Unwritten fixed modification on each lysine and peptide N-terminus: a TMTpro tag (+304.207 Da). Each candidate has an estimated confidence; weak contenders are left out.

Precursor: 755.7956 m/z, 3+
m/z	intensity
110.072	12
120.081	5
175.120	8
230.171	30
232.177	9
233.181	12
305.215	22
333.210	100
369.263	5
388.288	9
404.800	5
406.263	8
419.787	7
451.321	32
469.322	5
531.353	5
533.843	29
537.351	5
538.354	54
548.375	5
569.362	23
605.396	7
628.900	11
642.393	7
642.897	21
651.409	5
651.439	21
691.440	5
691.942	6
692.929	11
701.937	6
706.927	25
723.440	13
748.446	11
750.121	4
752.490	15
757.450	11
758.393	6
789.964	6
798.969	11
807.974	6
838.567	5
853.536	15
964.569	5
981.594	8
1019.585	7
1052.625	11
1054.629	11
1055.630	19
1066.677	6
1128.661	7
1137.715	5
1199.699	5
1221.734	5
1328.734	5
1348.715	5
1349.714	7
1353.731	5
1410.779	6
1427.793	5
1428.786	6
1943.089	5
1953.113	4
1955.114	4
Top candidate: TKVEAFQTTISK
Estimated probability: 0.99
Other contenders: none
PTMs: only the fixed ones; Molecular formula: C84[13C]21H176N18[15N]6O29; Calculated mass: 2264.3562 Da; Precursor mass error: +3.9 ppm; Cleavages seen: 11 of 11; Protein's organism: Mus musculus; Observed mass: 2264.365 Da
Fragment assignments:
110.072	12	n/a
120.081	5	imm F
175.120	8	n/a
230.171	30	n/a
232.177	9	n/a
233.181	12	n/a
305.215	22	tag ion
333.210	100	n/a
369.263	5	n/a
388.288	9	n/a
404.800	5	n/a
406.263	8	b1
419.787	7	b2^2
451.321	32	y1
469.322	5	b3^2
531.353	5	n/a
533.843	29	b4^2
537.351	5	n/a
538.354	54	y2
548.375	5	n/a
569.362	23	b5^2
605.396	7	n/a
628.900	11	n/a
642.393	7	n/a
642.897	21	b6^2
651.409	5	n/a
651.439	21	y3
691.440	5	n/a
691.942	6	n/a
692.929	11	n/a
701.937	6	n/a
706.927	25	b7^2
723.440	13	n/a
748.446	11	b8-18^2
750.121	4	precursor-17^3
752.490	15	y4
757.450	11	b8^2
758.393	6	n/a
789.964	6	n/a
798.969	11	b9-18^2
807.974	6	b9^2
838.567	5	b2
853.536	15	y5
964.569	5	y6-17
981.594	8	y6
1019.585	7	n/a
1052.625	11	n/a
1054.629	11	n/a
1055.630	19	n/a
1066.677	6	b4
1128.661	7	y7
1137.715	5	b5
1199.699	5	y8
1221.734	5	n/a
1328.734	5	y9
1348.715	5	n/a
1349.714	7	n/a
1353.731	5	n/a
1410.779	6	y10-17
1427.793	5	n/a
1428.786	6	n/a
1943.089	5	n/a
1953.113	4	n/a
1955.114	4	n/a

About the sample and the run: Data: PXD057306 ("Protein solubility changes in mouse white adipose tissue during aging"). The biological material was derived from Mus musculus. Sample conditions: run type: fraction series; material: white adipose tissue; fraction: basic pH reverse phase fraction 40. The sample was digested using trypsin. The peptide ions were fragmented by HCD; the mass spectrometer was Q Exactive HF.